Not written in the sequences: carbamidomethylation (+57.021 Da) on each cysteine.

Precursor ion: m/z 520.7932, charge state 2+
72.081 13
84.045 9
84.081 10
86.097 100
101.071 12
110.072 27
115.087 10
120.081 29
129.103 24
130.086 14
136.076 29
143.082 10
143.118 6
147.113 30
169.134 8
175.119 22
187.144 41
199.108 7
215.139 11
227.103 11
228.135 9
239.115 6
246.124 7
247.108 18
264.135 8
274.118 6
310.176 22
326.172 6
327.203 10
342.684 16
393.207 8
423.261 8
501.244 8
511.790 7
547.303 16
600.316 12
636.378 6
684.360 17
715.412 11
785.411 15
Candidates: {"QYLNVLYK": "98%"}
PTMs: none
Elemental formula: C50H77N11O13
Precursor mass error: +1.6 ppm
Explained intensity: 53%
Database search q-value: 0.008
Protein match: Prolyl carboxy peptidase like protein 5 (pcp-5, P34676)
Measured neutral mass: 1039.572 Da
Order not shown by the fragments: Q1-L3, N4-V5
Ions assigned: 72.081: V immonium, 84.045: Q-NH3 immonium, 84.081: K-NH3 immonium, 86.097: L/I immonium, 101.071: a1, 129.103: y1-H2O, 130.086: y1-NH3, 136.076: Y immonium, 147.113: y1, 228.135: int. LN, 264.135: a2, 274.118: b2-H2O, 310.176: y2, 327.203: int. LNV, 423.261: y3, 501.244: b4-H2O, 511.790: precursor-H2O++, 600.316: b5-H2O, 636.378: y5

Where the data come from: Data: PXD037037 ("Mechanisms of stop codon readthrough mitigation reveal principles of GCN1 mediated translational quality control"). Species in the dataset: Caenorhabditis elegans and Homo sapiens. The digesting enzyme was trypsin. Recorded with HCD fragmentation (instrument: Q Exactive HF).